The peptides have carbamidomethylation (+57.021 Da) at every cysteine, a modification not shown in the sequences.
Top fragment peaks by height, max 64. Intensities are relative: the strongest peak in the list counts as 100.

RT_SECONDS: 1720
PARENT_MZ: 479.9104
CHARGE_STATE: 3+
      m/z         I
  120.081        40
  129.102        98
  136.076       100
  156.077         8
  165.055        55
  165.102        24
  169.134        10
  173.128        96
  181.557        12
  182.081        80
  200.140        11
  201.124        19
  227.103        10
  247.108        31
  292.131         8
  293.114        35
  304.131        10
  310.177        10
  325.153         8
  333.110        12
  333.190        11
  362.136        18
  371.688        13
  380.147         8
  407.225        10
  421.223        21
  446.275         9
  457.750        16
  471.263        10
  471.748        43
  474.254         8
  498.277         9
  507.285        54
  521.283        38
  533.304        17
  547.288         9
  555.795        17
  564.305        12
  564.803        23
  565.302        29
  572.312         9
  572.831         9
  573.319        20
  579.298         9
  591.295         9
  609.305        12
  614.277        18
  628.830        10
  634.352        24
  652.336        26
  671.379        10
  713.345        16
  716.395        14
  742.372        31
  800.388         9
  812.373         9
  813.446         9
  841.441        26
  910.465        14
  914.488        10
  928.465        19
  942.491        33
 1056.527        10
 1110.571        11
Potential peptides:
#1 SLKCRAPEVSQY (secure, 99%)
Mods: only the fixed ones
Formula: C61H100N18O20S
Precursor mass error: +0.8 ppm
Share of listed intensity explained: 42%
Backbone bonds with an ion: 7 of 11
From protein: AP-2 complex subunit beta (AP2B1, P63010)
Residues: 915-926
Protein's organism: Homo sapiens
Stretches of unproven order: S1-L2, K3-A6
Assigned peaks:
  136.076 imm. Y
  173.128 a2
  182.081 y1
  471.748 b8(2+)
  521.283 b9(2+)
  293.114 y2-NH3
  942.491 b8
  565.302 b10(2+)+i
  564.803 b10(2+)
  201.124 b2
  555.795 b10-H2O(2+)
  716.395 b6
  1110.571 b10-H2O
  914.488 a8
  407.225 b7(2+)
  628.830 b11(2+)
  813.446 b7
  380.147 y3-NH3
  292.131 y2-H2O

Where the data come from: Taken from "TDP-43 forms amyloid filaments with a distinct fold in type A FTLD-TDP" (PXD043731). The sample comes from Homo sapiens. Protease used: chymotrypsin. The peptide ions were fragmented by HCD; the mass spectrometer was Orbitrap Eclipse.